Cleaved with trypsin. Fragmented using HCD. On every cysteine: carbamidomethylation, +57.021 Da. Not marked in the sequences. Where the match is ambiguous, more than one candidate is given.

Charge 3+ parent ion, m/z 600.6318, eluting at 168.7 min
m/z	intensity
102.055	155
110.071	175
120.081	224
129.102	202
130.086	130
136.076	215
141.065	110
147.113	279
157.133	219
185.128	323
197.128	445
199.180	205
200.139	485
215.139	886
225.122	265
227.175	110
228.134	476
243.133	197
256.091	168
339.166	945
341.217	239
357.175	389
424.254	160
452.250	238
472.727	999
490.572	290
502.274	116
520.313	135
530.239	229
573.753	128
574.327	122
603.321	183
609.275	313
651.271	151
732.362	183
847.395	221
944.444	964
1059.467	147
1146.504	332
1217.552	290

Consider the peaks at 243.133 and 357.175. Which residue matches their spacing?
The difference is 114.042, which corresponds to asparagine (N), residue mass 114.043.

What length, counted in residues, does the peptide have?
16 residues.

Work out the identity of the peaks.
147.11 = y1 +K, 502.27 = y4 +HAF, 603.32 = y5 +T, 732.36 = y6 +E, 847.40 = y7 +D, 944.44 = y8 +P, 472.73 = y8²⁺, 1059.47 = y9 +D, 530.24 = y9²⁺, 1146.50 = y10 +S, 573.75 = y10²⁺, 1217.55 = y11 +A, 609.28 = y11²⁺, 243.13 = b2 +EL, 357.18 = b3 +N, 129.10 = y1-H2O, 130.09 = y1-NH3, 225.12 = b2-H2O, 339.17 = b3-H2O, 452.25 = b4-H2O, 102.06 = a1, 215.14 = a2, 157.13 = internal IA-CO, 185.13 = internal IA, 199.18 = internal LI-CO, 200.14 = internal LN-CO, 227.18 = internal LI, 228.13 = internal LN, 341.22 = internal LNL, 651.27 = internal PDETHA, 110.07 = Imm-H, 120.08 = Imm-F

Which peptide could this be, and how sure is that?
* ELNLIASDPDETHAFK: very strong, 99%

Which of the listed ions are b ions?
b2 and b3.

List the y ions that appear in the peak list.
y1, y4, y5, y6, y7, y8, y9, y10 and y11.

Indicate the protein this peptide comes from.
Integrin alpha-E (ITGAE, P38570), residues 353 to 368.

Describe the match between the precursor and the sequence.
By calculation the m/z is 600.6319, which means an error of -0.1 ppm.